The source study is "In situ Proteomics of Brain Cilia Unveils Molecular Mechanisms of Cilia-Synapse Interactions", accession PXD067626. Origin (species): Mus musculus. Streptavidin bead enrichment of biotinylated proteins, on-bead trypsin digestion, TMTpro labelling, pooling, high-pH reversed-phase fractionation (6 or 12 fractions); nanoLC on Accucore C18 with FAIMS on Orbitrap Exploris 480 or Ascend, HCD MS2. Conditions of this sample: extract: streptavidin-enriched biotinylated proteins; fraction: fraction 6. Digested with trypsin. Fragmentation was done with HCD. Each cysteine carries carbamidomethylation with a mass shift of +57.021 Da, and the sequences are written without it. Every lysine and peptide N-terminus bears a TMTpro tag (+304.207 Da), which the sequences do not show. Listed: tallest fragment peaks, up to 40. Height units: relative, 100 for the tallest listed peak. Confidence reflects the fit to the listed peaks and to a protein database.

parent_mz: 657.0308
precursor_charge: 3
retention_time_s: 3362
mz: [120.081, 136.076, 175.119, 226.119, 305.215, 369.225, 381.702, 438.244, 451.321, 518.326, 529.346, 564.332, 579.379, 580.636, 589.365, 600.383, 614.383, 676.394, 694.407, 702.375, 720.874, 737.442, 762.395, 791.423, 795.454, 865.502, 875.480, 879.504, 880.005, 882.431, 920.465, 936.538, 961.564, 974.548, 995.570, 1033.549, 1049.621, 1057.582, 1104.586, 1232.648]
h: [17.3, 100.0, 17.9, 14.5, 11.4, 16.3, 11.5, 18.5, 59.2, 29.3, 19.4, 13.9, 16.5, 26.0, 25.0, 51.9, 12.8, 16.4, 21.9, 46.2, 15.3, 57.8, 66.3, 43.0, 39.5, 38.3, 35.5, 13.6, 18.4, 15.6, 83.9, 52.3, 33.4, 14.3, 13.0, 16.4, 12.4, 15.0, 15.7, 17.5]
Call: NVASDEIAQHALQLR [99%]
Elemental formula: C78[13C]7H142N24[15N]2O27
Error: -0.4 ppm
Cleavages seen: 11 of 14
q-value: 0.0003
Species: Mus musculus
Observed mass: 1968.071 Da
Order not fixed by the main ion series: N1-V2, L12-L14
Assignments: y1 (175.12) | cleaved tag (305.22) | y6^2+ (369.23) | b2 (518.33) | y4 (529.35) | b3 (589.37) | y5 (600.38) | b4 (676.39) | b11^2+ (720.87) | y6 (737.44) | b5 (791.42) | y7 (865.50) | b6 (920.47) | y8 (936.54) | b7 (1033.55) | y9 (1049.62) | b8 (1104.59) | b9 (1232.65)